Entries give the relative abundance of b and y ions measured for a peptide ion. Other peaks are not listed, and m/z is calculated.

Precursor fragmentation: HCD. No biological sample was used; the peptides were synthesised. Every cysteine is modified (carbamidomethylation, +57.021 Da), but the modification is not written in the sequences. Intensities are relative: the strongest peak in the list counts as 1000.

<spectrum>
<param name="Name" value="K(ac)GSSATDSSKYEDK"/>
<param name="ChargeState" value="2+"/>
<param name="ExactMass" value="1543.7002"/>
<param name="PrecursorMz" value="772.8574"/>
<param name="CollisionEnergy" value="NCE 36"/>
<mzs>228.13 315.17 147.11 856.40 262.14 971.43 1230.55 554.25 1072.48 1374.60 769.37 682.34 1143.52</mzs>
<intensities>1000 620 470 440 420 240 230 210 190 180 170 140 140</intensities>
<label>"b2" "b3" "y1" "y7" "y2" "y8" "y11" "y4" "y9" "y13" "y6" "y5" "y10"</label>
</spectrum>

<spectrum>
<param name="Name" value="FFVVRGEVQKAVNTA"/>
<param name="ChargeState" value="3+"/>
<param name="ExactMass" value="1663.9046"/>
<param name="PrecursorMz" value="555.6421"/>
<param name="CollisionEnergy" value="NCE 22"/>
<mzs>685.89 295.14 636.36 759.43 731.40 737.91 191.10 788.44 680.89 394.21 586.82 631.36 305.15 418.23 531.79 603.35 706.40 835.45 934.51 415.74</mzs>
<intensities>1000 250 190 190 140 140 70 70 50 40 30 30 20 20 20 20 20 20 20 10</intensities>
<label>"y13(2+)" "b2" "y12(2+)" "y14(2+)" "y7" "b13(2+)" "y2" "b14(2+)" "b12(2+)" "b3" "y11(2+)" "b11(2+)" "y3" "b7(2+)" "b9(2+)" "y6" "b6" "b7" "b8" "y8(2+)"</label>
</spectrum>

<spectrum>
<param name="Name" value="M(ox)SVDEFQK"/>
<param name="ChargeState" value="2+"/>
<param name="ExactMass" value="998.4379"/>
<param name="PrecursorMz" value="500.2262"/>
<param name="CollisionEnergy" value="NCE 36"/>
<mzs>666.31 147.11 422.24 235.07 765.38 551.28 275.17 852.41 334.14 383.19</mzs>
<intensities>1000 510 410 330 330 280 270 170 130 30</intensities>
<label>"y5" "y1" "y3" "b2" "y6" "y4" "y2" "y7" "b3" "y6(2+)"</label>
</spectrum>

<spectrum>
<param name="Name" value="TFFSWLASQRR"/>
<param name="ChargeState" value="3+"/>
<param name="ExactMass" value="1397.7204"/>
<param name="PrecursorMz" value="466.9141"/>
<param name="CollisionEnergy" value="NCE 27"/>
<mzs>575.81 502.28 649.34 249.12 458.76 175.12 365.72</mzs>
<intensities>1000 190 110 80 40 10 10</intensities>
<label>"y9(2+)" "y8(2+)" "y10(2+)" "b2" "y7(2+)" "y1" "y6(2+)"</label>
</spectrum>